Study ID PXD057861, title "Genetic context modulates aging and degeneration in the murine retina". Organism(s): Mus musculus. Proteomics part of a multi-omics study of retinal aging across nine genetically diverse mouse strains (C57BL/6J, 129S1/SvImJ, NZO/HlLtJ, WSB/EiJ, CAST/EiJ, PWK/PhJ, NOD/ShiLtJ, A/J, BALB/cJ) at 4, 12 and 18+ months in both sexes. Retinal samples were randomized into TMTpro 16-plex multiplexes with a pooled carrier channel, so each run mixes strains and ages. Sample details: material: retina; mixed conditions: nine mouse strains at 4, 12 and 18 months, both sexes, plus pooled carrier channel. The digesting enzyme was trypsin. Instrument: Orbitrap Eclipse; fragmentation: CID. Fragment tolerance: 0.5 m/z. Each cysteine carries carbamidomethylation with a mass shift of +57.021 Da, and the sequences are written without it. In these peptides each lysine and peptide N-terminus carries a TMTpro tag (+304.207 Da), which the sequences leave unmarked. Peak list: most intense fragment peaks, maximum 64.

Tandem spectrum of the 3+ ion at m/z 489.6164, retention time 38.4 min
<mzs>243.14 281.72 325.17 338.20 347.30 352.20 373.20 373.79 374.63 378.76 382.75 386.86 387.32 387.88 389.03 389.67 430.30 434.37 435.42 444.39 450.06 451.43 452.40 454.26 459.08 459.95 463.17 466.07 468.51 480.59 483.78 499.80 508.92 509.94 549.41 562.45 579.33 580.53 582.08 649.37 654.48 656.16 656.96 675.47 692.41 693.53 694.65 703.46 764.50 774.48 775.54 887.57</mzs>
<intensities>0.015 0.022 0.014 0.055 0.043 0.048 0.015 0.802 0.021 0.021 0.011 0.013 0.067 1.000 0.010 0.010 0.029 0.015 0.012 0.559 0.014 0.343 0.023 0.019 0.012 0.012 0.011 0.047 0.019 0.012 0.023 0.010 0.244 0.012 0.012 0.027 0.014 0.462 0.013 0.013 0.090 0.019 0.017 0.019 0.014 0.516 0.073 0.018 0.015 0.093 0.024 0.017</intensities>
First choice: EEPLNEK
Confidence: good
Also possible: n/a
Calculated monoisotopic mass: 1465.8274 Da; Intensity explained: 30%; Cleavages seen: 3 of 6; Protein: Mitochondrial inner membrane m-AAA protease component AFG3L2 (Afg3l2, Q8JZQ2); Location: 793-799; Order not fixed by the main ion series: E1-L4
Peak labels:
444.39: b5++
580.53: y2
451.43: y1
387.32: b4++
562.45: y2-H2O
452.40: y1 M+1
483.78: precursor-H2O+++